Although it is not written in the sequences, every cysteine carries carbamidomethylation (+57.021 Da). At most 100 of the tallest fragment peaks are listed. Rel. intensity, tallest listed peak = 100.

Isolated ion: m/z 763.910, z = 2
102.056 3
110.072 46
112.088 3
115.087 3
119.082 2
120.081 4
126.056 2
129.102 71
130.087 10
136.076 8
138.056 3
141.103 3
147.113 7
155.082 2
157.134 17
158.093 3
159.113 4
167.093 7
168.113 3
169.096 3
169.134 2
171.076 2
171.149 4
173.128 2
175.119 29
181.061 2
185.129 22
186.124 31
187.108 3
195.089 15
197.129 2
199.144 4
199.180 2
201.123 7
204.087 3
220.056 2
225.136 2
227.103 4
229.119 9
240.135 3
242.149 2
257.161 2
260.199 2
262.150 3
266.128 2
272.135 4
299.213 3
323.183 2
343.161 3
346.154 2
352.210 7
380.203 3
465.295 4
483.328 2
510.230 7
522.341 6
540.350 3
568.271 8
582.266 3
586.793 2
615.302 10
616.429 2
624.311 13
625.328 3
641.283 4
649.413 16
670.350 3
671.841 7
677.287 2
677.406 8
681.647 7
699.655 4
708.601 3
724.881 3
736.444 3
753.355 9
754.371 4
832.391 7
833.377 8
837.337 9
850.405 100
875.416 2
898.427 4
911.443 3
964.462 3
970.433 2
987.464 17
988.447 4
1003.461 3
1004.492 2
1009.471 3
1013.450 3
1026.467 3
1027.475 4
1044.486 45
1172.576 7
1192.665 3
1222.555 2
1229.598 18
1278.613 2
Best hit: ALIGKGHPEFSTNR (99%)
Formula: C67H107N21O20; Backbone bonds with an ion: 9 of 13; Source protein: Ubiquitin carboxyl-terminal hydrolase 5 (USP5, P45974); Position in protein: 419-432; Observed mass: 1525.805 Da; Order not fixed by the main ion series: A1-L2, F10-N13
Labelled peaks: 102.056 -> immonium E; 110.072 -> immonium H; 112.088 -> immonium R-NH3; 120.081 -> immonium F; 157.134 -> a2; 158.093 -> y1-NH3; 167.093 -> int(GH-CO); 175.119 -> y1; 185.129 -> b2; 186.124 -> int(GK); 195.089 -> int(GH); 227.103 -> int(PE); 272.135 -> y2-NH3; 323.183 -> int(KGH); 380.203 -> int(GKGH); 483.328 -> b5; 522.341 -> b6-H2O; 540.350 -> b6; 586.793 -> y10^2; 615.302 -> y11^2; 624.311 -> y5; 649.413 -> a7; 671.841 -> y12^2; 677.406 -> b7; 753.355 -> y6; 832.391 -> y7-H2O; 833.377 -> y7-NH3; 850.405 -> y7; 970.433 -> y8-NH3; 987.464 -> y8; 1026.467 -> y9-H2O; 1044.486 -> y9; 1172.576 -> y10; 1229.598 -> y11

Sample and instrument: Derived from Homo sapiens. Experimental condition: material: peripheral blood mononuclear cells; treatment: inflammatory stimulation; extract: cytoplasmic protein fraction; method: Q Exactive, shotgun LC-MS/MS. The proteins were cleaved with trypsin. The fragments were produced by HCD.